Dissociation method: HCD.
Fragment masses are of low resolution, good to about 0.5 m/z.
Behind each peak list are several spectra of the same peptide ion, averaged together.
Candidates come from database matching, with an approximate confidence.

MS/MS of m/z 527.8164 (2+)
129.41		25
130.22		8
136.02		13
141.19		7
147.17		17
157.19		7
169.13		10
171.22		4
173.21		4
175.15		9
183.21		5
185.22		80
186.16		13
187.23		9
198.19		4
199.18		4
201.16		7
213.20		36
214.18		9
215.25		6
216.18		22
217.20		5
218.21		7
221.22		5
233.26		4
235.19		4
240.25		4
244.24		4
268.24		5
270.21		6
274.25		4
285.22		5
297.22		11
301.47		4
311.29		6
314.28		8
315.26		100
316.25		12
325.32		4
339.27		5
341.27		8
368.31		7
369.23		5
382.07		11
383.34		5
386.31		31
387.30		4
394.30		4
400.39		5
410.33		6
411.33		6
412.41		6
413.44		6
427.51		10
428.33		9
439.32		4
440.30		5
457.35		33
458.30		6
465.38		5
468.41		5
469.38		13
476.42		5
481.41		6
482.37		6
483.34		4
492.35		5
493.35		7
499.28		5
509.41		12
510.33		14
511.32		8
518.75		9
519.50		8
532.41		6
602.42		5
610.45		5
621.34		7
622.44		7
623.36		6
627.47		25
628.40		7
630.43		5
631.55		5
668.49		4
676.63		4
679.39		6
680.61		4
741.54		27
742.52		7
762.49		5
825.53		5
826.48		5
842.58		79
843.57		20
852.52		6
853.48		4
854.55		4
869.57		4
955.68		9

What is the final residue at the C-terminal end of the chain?
Lysine, K.

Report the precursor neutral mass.
Subtract 1.00728 from the m/z and multiply the result by 2: 1053.618 Da.

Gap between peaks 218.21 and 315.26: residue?
That is a gap of 97.05, so it matches proline (P) (residue mass 97.05).

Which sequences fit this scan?
VLTNVAAAPAK (prob. 99%)

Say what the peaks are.
y(3)+ at 315.26; a(2)+ at 185.22; y(9)+ at 842.58; b(2)+ at 213.20; y(5)+ at 457.35; y(4)+ at 386.31; y(8)+ at 741.54; y(7)+ at 627.47; y(9)+ M+1 at 843.57; y(1)+ at 147.17; b(5)-NH3+ at 510.33; y(10)-H2O++ at 469.38; b(5)-H2O+ at 509.41; y(3)-H2O+ at 297.22; b(4)+ at 428.33; p-H2O++ at 518.75; y(10)+ at 955.68; b(3)+ at 314.28; y(2)-NH3+ at 201.16; y(8)+ M+1 at 742.52; y(4)-H2O+ at 368.31; y(7)+ M+1 at 628.40; y(2)+ at 218.21; b(4)-NH3+ at 411.33; y(5)+ M+1 at 458.30; b(4)-H2O+ at 410.33; y(5)-NH3+ at 440.30; y(7)-NH3+ at 610.45; y(9)-NH3+ at 825.53; a(4)+ at 400.39; y(4)+ M+1 at 387.30